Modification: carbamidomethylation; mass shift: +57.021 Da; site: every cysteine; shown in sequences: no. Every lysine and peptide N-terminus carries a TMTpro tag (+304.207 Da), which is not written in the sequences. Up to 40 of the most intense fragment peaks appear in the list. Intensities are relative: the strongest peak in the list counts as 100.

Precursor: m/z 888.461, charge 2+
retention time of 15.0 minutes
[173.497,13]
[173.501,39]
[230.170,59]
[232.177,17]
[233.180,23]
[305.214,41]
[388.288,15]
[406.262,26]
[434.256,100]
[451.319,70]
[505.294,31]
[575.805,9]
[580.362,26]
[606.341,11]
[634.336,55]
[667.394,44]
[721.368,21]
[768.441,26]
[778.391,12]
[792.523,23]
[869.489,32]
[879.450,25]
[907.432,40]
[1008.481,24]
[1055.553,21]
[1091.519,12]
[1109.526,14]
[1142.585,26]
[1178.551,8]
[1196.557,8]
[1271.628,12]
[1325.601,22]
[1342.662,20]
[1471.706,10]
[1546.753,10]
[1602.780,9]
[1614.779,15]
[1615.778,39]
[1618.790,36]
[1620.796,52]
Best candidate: EAESGETTSEK (confidence 99%)
Elemental formula: C61[13C]14H124N14[15N]4O30; Theoretical neutral mass: 1774.9082 Da; Explained intensity: 66%; Protein match: Zinc finger protein 483 (Zfp483, A6KDV6); Position in protein: 309-319; Taxon: Rattus norvegicus; Neutral mass: 1774.907 Da; Order taken from the database: none
Fragment annotation: intact tag = 305.21; a_1 = 406.26; b_1 = 434.26; y_1 = 451.32; b_2 = 505.29; y_2 = 580.36; a_3 = 606.34; b_3 = 634.34; y_3 = 667.39; b_4 = 721.37; y_4 = 768.44; b_5 = 778.39; y_5 = 869.49; precursor-H2O²⁺ = 879.45; b_6 = 907.43; b_7 = 1008.48; y_7 = 1055.55; b_8-H2O = 1091.52; b_8 = 1109.53; y_8 = 1142.59; b_9-H2O = 1178.55; b_9 = 1196.56; y_9 = 1271.63; b_10 = 1325.60; y_10 = 1342.66

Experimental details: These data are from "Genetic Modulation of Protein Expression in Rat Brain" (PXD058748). Species of origin: Rattus norvegicus. Experimental condition: material: whole brain. The sample was digested using trypsin. Instrument used: Orbitrap Fusion. Fragmentation used: HCD.